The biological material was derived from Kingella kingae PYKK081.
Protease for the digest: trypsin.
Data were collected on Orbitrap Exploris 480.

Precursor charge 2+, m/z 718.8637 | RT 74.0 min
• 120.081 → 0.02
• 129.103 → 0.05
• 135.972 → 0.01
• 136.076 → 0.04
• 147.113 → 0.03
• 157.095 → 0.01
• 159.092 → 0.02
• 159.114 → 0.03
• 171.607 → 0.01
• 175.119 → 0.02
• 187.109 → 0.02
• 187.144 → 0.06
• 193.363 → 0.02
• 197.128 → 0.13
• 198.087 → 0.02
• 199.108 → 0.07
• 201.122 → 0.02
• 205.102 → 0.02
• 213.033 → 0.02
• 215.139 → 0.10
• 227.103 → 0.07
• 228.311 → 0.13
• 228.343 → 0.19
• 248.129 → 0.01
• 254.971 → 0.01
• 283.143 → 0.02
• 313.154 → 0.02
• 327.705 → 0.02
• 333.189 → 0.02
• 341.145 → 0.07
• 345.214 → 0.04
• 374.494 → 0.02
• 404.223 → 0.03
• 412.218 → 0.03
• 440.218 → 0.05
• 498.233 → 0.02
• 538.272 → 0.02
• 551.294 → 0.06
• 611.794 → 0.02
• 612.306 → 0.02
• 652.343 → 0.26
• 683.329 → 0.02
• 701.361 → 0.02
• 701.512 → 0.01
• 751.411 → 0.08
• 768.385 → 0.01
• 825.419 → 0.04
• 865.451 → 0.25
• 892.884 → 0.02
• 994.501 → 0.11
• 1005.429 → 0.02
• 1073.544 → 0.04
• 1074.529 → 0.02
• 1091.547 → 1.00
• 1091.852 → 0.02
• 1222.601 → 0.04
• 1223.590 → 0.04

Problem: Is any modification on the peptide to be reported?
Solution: No modifications to list.

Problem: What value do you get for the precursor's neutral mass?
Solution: Neutral mass = 2 × (m/z − 1.00728) = 1435.713 Da.

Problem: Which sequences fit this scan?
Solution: LTMPENVTFATGR, very high

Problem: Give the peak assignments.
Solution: 175.119 y1+, 333.189 y3+, 404.223 y4+, 551.294 y5+, 652.343 y6+, 751.411 y7+, 865.451 y8+, 994.501 y9+, 1091.547 y10+, 1222.601 y11+, 611.794 y11++, 215.139 b2+, 1073.544 y10-H2O+, 1074.529 y10-NH3+, 197.128 b2-H2O+, 187.144 a2+, 199.108 PE-CO internal, 201.122 VT internal, 227.103 PE internal, 341.145 PEN internal, 440.218 PENV internal, 120.081 immonium F

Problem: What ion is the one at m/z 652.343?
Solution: mz=652.343; ion=y6+; description=the last 6 residues (TFATGR), charge 1+

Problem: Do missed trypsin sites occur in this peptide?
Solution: No.

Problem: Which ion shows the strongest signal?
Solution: m/z 1091.547 is identified as y10+, representing the last 10 residues (PENVTFATGR), charge 1+.